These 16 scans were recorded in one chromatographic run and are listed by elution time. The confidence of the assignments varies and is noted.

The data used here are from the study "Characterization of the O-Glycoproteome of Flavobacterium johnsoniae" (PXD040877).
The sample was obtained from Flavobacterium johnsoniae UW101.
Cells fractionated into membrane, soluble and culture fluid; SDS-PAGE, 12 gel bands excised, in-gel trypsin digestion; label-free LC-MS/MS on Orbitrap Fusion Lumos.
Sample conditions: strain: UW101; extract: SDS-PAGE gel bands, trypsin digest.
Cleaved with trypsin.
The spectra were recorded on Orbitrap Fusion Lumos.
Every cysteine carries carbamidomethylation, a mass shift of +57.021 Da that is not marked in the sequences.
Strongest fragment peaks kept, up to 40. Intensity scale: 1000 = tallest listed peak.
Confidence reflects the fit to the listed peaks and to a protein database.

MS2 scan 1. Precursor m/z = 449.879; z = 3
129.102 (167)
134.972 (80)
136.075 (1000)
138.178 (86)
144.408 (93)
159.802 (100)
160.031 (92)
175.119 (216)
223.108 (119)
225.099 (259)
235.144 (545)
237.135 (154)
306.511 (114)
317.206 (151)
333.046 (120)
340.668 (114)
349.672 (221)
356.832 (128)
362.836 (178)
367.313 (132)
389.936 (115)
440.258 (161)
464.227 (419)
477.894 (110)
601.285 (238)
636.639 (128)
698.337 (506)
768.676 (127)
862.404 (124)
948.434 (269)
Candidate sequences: {"YVHSYPHSW(ox)R": 0.75}
Fragment annotation:
m/z 136.075: imm(Y)
m/z 175.119: y1
m/z 225.099: int(HS)
m/z 235.144: a2
m/z 237.135: int(VH)
m/z 340.668: y5-H2O²⁺
m/z 349.672: y5²⁺
m/z 464.227: y3
m/z 601.285: y4
m/z 698.337: y5
m/z 948.434: y7

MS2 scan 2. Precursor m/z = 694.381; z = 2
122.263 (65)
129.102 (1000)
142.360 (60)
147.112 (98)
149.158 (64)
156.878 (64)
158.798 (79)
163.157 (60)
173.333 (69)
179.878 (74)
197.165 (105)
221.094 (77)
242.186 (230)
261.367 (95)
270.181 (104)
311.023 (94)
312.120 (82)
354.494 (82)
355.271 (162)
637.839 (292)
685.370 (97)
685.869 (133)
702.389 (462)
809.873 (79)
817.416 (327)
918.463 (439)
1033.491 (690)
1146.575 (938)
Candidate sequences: {"IKIDTN(deam)NQVVSR": 0.98}
Calculated monoisotopic mass: 1386.7467 Da
Residues the ladder does not order: N7-R12
Fragment annotation:
m/z 242.186: b2
m/z 355.271: b3
m/z 637.839: y11²⁺
m/z 685.370: p-H2O²⁺
m/z 685.869: p-NH3²⁺
m/z 702.389: y6
m/z 817.416: y7
m/z 918.463: y8
m/z 1033.491: y9
m/z 1146.575: y10

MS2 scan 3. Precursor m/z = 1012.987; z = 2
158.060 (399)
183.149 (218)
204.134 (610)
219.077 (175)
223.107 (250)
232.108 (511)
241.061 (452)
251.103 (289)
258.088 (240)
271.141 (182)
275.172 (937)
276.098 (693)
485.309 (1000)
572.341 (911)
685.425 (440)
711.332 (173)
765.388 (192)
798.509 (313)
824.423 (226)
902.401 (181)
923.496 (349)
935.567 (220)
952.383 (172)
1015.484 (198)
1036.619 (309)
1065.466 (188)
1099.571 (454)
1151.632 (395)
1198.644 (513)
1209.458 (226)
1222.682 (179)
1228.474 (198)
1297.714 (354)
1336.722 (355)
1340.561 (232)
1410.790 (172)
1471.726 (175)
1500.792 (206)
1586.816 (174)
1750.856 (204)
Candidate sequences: {"GW(diox)YSYNADTHIISPIAGK": 0.90}
Calculated monoisotopic mass: 2023.9640 Da
Residues the ladder does not order: G1-W2, S4-Y5, A7-D8, P14-I15, G17-K18
Fragment annotation:
m/z 204.134: y2
m/z 223.107: int(YS-CO)
m/z 251.103: int(YS)
m/z 258.088: b2-H2O
m/z 275.172: y3
m/z 276.098: b2
m/z 485.309: y5
m/z 572.341: y6
m/z 685.425: y7
m/z 798.509: y8
m/z 935.567: y9
m/z 1036.619: y10
m/z 1209.458: b10-H2O
m/z 1222.682: y12
m/z 1336.722: y13
m/z 1340.561: b11
m/z 1586.816: y15

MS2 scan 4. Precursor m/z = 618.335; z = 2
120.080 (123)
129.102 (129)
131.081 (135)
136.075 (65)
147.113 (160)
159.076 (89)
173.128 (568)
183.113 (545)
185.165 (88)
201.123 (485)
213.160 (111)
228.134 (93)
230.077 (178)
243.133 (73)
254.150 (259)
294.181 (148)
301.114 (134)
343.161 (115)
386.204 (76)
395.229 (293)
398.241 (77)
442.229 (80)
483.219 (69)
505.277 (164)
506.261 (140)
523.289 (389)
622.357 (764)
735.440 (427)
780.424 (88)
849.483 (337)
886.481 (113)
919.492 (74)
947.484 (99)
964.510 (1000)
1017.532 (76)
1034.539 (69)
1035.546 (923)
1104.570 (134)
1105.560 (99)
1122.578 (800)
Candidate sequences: {"ISAN(deam)NIVQTFK": 0.90, "ISANN(deam)IVQTFK": 0.10}
The fragments leave the site open.
Calculated monoisotopic mass: 1234.6558 Da
Residues the ladder does not order: none
Fragment annotation (top candidate):
m/z 120.080: imm(F)
m/z 129.102: y1-H2O
m/z 131.081: int(SA-CO)
m/z 147.113: y1
m/z 159.076: int(SA)
m/z 173.128: a2
m/z 183.113: b2-H2O
m/z 185.165: int(IV-CO)
m/z 201.123: b2
m/z 213.160: int(IV)
m/z 228.134: int(NI)
m/z 230.077: int(N(deam)N)
m/z 254.150: b3-H2O
m/z 294.181: y2
m/z 301.114: int(AN(deam)N)
m/z 343.161: int(N(deam)NI)
m/z 395.229: y3
m/z 442.229: int(N(deam)NIV)
m/z 483.219: b5-H2O
m/z 505.277: y4-H2O
m/z 506.261: y4-NH3
m/z 523.289: y4
m/z 622.357: y5
m/z 735.440: y6
m/z 849.483: y7
m/z 947.484: y8-NH3
m/z 964.510: y8
m/z 1017.532: y9-H2O
m/z 1035.546: y9
m/z 1104.570: y10-H2O
m/z 1105.560: y10-NH3
m/z 1122.578: y10

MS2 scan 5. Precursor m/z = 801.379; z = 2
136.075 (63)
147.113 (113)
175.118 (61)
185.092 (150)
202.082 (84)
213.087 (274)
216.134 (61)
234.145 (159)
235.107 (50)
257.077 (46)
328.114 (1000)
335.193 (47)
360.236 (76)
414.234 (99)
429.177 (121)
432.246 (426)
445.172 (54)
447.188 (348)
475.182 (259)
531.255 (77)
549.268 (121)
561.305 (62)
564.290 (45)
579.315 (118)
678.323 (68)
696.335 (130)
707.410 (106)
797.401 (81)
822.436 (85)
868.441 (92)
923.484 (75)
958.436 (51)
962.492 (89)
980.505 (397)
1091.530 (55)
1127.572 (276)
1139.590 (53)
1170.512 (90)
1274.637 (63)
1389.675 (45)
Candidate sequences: {"(+26)-ADDFFGTDKFPTSK": 0.90}
Calculated monoisotopic mass: 1600.7409 Da
Residues the ladder does not order: A1-D2
Fragment annotation:
m/z 147.113: y1
m/z 185.092: a2
m/z 213.087: b2
m/z 216.134: y2-H2O
m/z 234.145: y2
m/z 328.114: b3
m/z 335.193: y3
m/z 414.234: y4-H2O
m/z 432.246: y4
m/z 447.188: a4
m/z 475.182: b4
m/z 561.305: y5-H2O
m/z 564.290: y10²⁺
m/z 579.315: y5
m/z 707.410: y6
m/z 822.436: y7
m/z 923.484: y8
m/z 962.492: y9-H2O
m/z 980.505: y9
m/z 1127.572: y10
m/z 1170.512: b10
m/z 1274.637: y11
m/z 1389.675: y12

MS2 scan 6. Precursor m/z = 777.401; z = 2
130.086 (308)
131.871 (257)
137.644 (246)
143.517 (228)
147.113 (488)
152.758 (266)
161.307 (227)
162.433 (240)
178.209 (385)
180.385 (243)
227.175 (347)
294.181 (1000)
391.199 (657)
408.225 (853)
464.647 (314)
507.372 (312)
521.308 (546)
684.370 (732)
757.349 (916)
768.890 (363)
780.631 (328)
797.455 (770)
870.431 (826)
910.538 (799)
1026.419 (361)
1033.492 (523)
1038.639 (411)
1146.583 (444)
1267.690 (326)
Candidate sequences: {"N(deam)GNNDKLIYLNFK": 0.85, "NGN(deam)NDKLIYLNFK": 0.05}
The fragments leave the site open.
Calculated monoisotopic mass: 1552.7886 Da
Residues the ladder does not order: N1-D5
Fragment annotation (top candidate):
m/z 130.086: y1-NH3
m/z 147.113: y1
m/z 227.175: int(LI)
m/z 294.181: y2
m/z 391.199: y3-NH3
m/z 408.225: y3
m/z 521.308: y4
m/z 684.370: y5
m/z 757.349: b7
m/z 768.890: p-NH3²⁺
m/z 797.455: y6
m/z 870.431: b8
m/z 910.538: y7
m/z 1033.492: b9
m/z 1038.639: y8
m/z 1146.583: b10

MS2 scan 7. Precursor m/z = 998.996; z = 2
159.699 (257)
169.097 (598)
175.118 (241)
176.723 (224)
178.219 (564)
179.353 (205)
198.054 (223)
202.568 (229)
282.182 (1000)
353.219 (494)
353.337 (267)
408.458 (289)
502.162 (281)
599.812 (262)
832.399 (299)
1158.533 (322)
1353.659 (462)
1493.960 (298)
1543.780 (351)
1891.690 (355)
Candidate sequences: {"(+26)-AALAQYTEKYEEALQDK": 0.40}
Fragment annotation:
m/z 169.097: b2
m/z 282.182: b3
m/z 353.219: b4
m/z 832.399: y7
m/z 1353.659: y11

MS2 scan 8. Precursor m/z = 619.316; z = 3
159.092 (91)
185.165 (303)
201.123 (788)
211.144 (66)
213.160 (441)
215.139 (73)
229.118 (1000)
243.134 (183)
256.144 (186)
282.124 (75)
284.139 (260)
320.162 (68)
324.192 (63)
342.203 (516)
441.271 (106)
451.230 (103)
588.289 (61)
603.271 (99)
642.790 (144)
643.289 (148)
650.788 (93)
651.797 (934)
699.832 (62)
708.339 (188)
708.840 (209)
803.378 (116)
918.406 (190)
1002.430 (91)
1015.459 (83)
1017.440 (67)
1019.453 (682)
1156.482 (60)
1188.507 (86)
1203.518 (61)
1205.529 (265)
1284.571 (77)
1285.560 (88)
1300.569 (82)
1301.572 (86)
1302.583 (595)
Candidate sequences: {"VELVLPWTDNTHNW(kyn)K": 0.45, "VEIVLPWTDNTHNW(kyn)K": 0.45}
Leucine and isoleucine cannot be told apart here.
Fragment annotation (top candidate):
m/z 159.092: imm(W)
m/z 185.165: int(LV-CO)
m/z 201.123: a2
m/z 211.144: int(LP)
m/z 213.160: int(LV)
m/z 215.139: int(EL-CO)
m/z 229.118: b2
m/z 243.134: int(EL)
m/z 256.144: int(PW-CO)
m/z 284.139: int(PW)
m/z 320.162: y2-NH3
m/z 324.192: b3-H2O
m/z 342.203: b3
m/z 441.271: b4
m/z 451.230: y3
m/z 588.289: y4
m/z 603.271: y9²⁺
m/z 642.790: y10-H2O²⁺
m/z 643.289: y10-NH3²⁺
m/z 651.797: y10²⁺
m/z 699.832: y11-NH3²⁺
m/z 708.339: y11²⁺
m/z 708.840: y11²⁺ isotope
m/z 803.378: y6
m/z 918.406: y7
m/z 1002.430: y8-NH3
m/z 1019.453: y8
m/z 1188.507: y9-NH3
m/z 1205.529: y9
m/z 1284.571: y10-H2O
m/z 1285.560: y10-NH3
m/z 1302.583: y10

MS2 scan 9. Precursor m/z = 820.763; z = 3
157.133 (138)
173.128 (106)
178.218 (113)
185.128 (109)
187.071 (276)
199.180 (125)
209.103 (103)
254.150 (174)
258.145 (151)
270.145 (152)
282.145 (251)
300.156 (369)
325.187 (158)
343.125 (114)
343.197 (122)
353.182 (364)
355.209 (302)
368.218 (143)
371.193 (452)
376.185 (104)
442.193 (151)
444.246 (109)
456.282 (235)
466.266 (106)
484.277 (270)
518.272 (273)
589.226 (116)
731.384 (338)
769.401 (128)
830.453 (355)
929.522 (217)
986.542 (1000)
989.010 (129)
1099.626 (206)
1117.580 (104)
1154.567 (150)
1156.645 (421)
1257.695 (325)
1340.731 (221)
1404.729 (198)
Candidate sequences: {"EGLALIN(deam)GTSVM(ox)TGIGVVNVYHAK": 0.90}
Calculated monoisotopic mass: 2459.2730 Da
Residues the ladder does not order: E1-G2, I6-V11, N19-V20, H22-K24
Fragment annotation:
m/z 157.133: int(LA-CO)
m/z 185.128: int(LA)
m/z 187.071: b2
m/z 209.103: int(HA)
m/z 282.145: b3-H2O
m/z 300.156: b3
m/z 343.197: a4
m/z 353.182: b4-H2O
m/z 355.209: y3
m/z 371.193: b4
m/z 456.282: a5
m/z 466.266: b5-H2O
m/z 484.277: b5
m/z 518.272: y4
m/z 731.384: y6
m/z 830.453: y7
m/z 929.522: y8
m/z 986.542: y9
m/z 989.010: y19²⁺
m/z 1099.626: y10
m/z 1156.645: y11
m/z 1257.695: y12
m/z 1340.731: y13-CH4SO
m/z 1404.729: y13

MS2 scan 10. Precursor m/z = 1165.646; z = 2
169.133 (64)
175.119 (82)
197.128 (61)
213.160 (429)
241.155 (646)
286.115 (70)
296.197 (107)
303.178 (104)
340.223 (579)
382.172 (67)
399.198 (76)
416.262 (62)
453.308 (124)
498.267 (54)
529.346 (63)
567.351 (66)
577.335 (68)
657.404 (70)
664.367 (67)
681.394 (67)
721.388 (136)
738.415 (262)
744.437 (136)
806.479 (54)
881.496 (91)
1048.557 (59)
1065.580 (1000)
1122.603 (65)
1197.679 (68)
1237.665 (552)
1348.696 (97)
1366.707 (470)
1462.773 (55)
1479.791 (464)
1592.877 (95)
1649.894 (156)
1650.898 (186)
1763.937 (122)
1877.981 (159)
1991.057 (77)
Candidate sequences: {"(+26)-TIVINNGLLEATPSHSQLIQR": 0.80}
Fragment annotation:
m/z 175.119: y1
m/z 213.160: a2
m/z 241.155: b2
m/z 286.115: int(NNG)
m/z 303.178: y2
m/z 340.223: b3
m/z 399.198: int(INNG)
m/z 416.262: y3
m/z 453.308: b4
m/z 529.346: y4
m/z 567.351: b5
m/z 657.404: y5
m/z 664.367: b6-NH3
m/z 681.394: b6
m/z 721.388: b7-NH3
m/z 738.415: b7
m/z 744.437: y6
m/z 881.496: y7
m/z 1048.557: y9-NH3
m/z 1065.580: y9
m/z 1237.665: y11
m/z 1348.696: y12-H2O
m/z 1366.707: y12
m/z 1462.773: y13-NH3
m/z 1479.791: y13
m/z 1592.877: y14
m/z 1649.894: y15
m/z 1650.898: y15 isotope
m/z 1763.937: y16
m/z 1877.981: y17
m/z 1991.057: y18

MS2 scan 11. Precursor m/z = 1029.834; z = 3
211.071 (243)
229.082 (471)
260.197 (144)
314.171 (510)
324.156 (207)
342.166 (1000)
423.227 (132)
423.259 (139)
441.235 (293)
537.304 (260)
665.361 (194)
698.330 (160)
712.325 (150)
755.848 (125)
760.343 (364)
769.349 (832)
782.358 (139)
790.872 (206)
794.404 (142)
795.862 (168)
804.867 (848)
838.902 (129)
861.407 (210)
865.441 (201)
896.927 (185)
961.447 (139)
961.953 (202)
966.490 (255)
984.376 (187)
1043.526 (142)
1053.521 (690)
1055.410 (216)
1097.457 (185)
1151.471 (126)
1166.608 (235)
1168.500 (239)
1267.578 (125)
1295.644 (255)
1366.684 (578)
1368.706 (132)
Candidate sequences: {"(ac)-EGLVLTNHHCGYNAIAELSTAEQNYLK": 0.85}
Calculated monoisotopic mass: 3086.4767 Da
Residues the ladder does not order: E1-G2, L5-H9, C10-Y12, L26-K27
Fragment annotation:
m/z 211.071: b2-H2O
m/z 229.082: b2
m/z 260.197: y2
m/z 314.171: a3
m/z 324.156: b3-H2O
m/z 342.166: b3
m/z 423.227: b4-H2O
m/z 423.259: y3
m/z 441.235: b4
m/z 537.304: y4
m/z 665.361: y5
m/z 712.325: b12²⁺
m/z 760.343: b13-H2O²⁺
m/z 769.349: b13²⁺
m/z 794.404: y6
m/z 795.862: b14-H2O²⁺
m/z 804.867: b14²⁺
m/z 861.407: b15²⁺
m/z 865.441: y7
m/z 896.927: b16²⁺
m/z 961.447: b17²⁺
m/z 961.953: b17²⁺ isotope
m/z 966.490: y8
m/z 1043.526: b9
m/z 1053.521: y9
m/z 1166.608: y10
m/z 1295.644: y11
m/z 1366.684: y12

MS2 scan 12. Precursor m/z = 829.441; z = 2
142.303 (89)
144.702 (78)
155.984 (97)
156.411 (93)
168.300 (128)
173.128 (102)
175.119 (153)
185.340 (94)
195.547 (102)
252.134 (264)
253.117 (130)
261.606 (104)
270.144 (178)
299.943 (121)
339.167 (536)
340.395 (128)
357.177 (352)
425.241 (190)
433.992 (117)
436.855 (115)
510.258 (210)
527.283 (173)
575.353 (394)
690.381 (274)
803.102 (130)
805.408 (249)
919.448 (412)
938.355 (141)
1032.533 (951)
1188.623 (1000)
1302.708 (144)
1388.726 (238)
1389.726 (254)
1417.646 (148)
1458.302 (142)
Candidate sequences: {"(ac)-LNSLGVLNDDISSLR": 0.75}
Fragment annotation:
m/z 175.119: y1
m/z 252.134: b2-H2O
m/z 253.117: b2-NH3
m/z 270.144: b2
m/z 339.167: b3-H2O
m/z 357.177: b3
m/z 510.258: b5-NH3
m/z 527.283: b5
m/z 575.353: y5
m/z 690.381: y6
m/z 805.408: y7
m/z 919.448: y8
m/z 1032.533: y9
m/z 1188.623: y11

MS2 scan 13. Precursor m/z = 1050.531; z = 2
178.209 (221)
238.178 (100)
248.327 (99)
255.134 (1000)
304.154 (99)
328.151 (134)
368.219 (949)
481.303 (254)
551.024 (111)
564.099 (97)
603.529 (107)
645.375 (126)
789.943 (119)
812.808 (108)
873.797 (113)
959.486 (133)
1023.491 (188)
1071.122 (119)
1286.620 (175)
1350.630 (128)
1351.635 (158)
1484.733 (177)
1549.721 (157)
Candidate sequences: {"(+26)-IDILAPTPETPSMTM(ox)ALEK": 0.20, "(+26)-IDILAPTPETPSM(ox)TMALEK": 0.20}
The fragments leave the site open.
Fragment annotation (top candidate):
m/z 255.134: b2
m/z 328.151: int(TPE)
m/z 368.219: b3
m/z 481.303: b4
m/z 959.486: y9-CH4SO
m/z 1023.491: y9
m/z 1350.630: y12
m/z 1351.635: y12 isotope
m/z 1484.733: y14-CH4SO

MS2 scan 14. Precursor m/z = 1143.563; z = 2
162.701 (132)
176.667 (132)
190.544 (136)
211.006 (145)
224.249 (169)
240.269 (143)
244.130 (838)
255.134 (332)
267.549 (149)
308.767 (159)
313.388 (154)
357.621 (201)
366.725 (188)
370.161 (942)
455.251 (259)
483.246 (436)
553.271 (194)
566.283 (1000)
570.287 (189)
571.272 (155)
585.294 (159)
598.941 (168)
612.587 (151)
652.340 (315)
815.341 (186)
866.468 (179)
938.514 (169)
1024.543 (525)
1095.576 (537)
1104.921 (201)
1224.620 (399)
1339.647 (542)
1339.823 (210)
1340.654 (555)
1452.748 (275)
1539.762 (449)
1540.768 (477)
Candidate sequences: {"(+26)-IDDLTYSIDEAGTTIVNTYR": 0.85}
Calculated monoisotopic mass: 2285.1063 Da
Residues the ladder does not order: I1-D2, T5-Y6, G12-T13, T14-I15, N17-R20
Fragment annotation:
m/z 255.134: b2
m/z 370.161: b3
m/z 455.251: a4
m/z 483.246: b4
m/z 553.271: y4
m/z 566.283: b5-H2O
m/z 652.340: y5
m/z 866.468: y7
m/z 1024.543: y9
m/z 1095.576: y10
m/z 1224.620: y11
m/z 1339.647: y12
m/z 1340.654: y12 isotope
m/z 1452.748: y13
m/z 1539.762: y14
m/z 1540.768: y14 isotope

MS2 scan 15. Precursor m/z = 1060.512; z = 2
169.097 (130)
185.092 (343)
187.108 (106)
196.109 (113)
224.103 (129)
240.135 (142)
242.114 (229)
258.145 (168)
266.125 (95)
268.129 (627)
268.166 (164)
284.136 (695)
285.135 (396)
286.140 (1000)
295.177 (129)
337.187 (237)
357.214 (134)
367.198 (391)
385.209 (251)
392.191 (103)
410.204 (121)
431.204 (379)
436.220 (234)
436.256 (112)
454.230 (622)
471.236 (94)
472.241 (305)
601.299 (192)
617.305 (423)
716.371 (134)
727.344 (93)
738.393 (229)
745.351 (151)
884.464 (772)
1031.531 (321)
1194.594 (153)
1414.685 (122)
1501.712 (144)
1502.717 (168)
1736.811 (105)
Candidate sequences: {"(+26)-TGTVSFSGYYFPAVSVFHQ": 0.85}
Calculated monoisotopic mass: 2119.0051 Da
Residues the ladder does not order: T1-G2, G8-Y9, P12-A13, S15-V16, H18-Q19
Fragment annotation:
m/z 169.097: int(PA)
m/z 185.092: b2
m/z 187.108: int(VS)
m/z 258.145: a3
m/z 266.125: y2-H2O
m/z 268.129: b3-H2O
m/z 268.166: int(PAV)
m/z 284.136: y2
m/z 285.135: int(FH)
m/z 286.140: b3
m/z 357.214: a4
m/z 367.198: b4-H2O
m/z 385.209: b4
m/z 431.204: y3
m/z 454.230: b5-H2O
m/z 471.236: int(SVFH)
m/z 472.241: b5
m/z 601.299: b6-H2O
m/z 617.305: y5
m/z 716.371: y6
m/z 745.351: b8-H2O
m/z 884.464: y8
m/z 1031.531: y9
m/z 1194.594: y10
m/z 1414.685: y12
m/z 1501.712: y13
m/z 1502.717: y13 isotope

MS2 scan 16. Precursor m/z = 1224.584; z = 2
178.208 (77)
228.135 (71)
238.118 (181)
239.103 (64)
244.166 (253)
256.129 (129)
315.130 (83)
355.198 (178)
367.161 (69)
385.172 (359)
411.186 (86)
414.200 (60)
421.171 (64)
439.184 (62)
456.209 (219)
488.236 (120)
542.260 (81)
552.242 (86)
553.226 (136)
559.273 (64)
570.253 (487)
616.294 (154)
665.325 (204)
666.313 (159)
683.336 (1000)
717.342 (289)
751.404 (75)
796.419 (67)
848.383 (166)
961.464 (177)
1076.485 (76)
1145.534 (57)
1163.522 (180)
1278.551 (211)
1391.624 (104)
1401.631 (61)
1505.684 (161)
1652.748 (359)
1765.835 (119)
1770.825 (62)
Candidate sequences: {"(ac)-VNEANLIFNIDSDLMTGADEPK": 0.55}
Fragment annotation:
m/z 228.135: a2
m/z 238.118: b2-H2O
m/z 239.103: b2-NH3
m/z 244.166: y2
m/z 256.129: b2
m/z 315.130: int(NEA)
m/z 355.198: y3-H2O
m/z 367.161: b3-H2O
m/z 385.172: b3
m/z 439.184: b4-NH3
m/z 456.209: b4
m/z 488.236: y4
m/z 542.260: a5
m/z 552.242: b5-H2O
m/z 553.226: b5-NH3
m/z 559.273: y5
m/z 570.253: b5
m/z 616.294: y6
m/z 665.325: b6-H2O
m/z 666.313: b6-NH3
m/z 683.336: b6
m/z 717.342: y7
m/z 796.419: b7
m/z 848.383: y8
m/z 961.464: y9
m/z 1076.485: y10
m/z 1163.522: y11
m/z 1278.551: y12
m/z 1505.684: y14
m/z 1652.748: y15
m/z 1765.835: y16